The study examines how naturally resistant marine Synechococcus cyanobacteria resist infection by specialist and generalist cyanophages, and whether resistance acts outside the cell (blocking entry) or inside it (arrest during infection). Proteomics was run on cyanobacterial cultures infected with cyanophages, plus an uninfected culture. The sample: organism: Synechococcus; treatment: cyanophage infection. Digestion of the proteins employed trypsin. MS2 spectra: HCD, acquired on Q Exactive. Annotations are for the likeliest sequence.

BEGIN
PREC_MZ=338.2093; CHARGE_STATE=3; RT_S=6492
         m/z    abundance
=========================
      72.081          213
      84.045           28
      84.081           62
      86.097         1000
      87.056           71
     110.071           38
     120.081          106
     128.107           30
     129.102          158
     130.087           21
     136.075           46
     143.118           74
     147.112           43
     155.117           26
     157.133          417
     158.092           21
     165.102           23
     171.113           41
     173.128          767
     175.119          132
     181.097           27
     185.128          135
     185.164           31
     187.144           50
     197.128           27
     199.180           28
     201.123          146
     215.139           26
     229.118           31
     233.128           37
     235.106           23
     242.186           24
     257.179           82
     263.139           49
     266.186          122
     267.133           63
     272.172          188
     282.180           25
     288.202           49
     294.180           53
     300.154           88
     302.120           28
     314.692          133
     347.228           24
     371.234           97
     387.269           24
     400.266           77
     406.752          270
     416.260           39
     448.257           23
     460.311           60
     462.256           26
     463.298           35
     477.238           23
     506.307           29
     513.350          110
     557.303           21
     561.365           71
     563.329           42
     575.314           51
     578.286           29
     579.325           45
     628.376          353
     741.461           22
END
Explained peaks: immonium K-NH3 (84.081), immonium L/I (86.097), int. LA-CO (157.133), y1-NH3 (158.092), a2 (173.128), y1 (175.119), int. LA (185.128), b2 (201.123), int. ID (229.118), int. LK (242.186), y4++ (257.179), y2 (272.172), int. AID (300.154), y5++ (314.692), y3 (400.266), y7++ (406.752), y8++ (463.298), y4 (513.350), y5 (628.376)
Best candidate: SLAIDLKPR
Confidence in the match: 0.99
Chemical formula: C45H81N13O13
Precursor error: -1.6 ppm
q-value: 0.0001
Precursor neutral mass: 1011.606 Da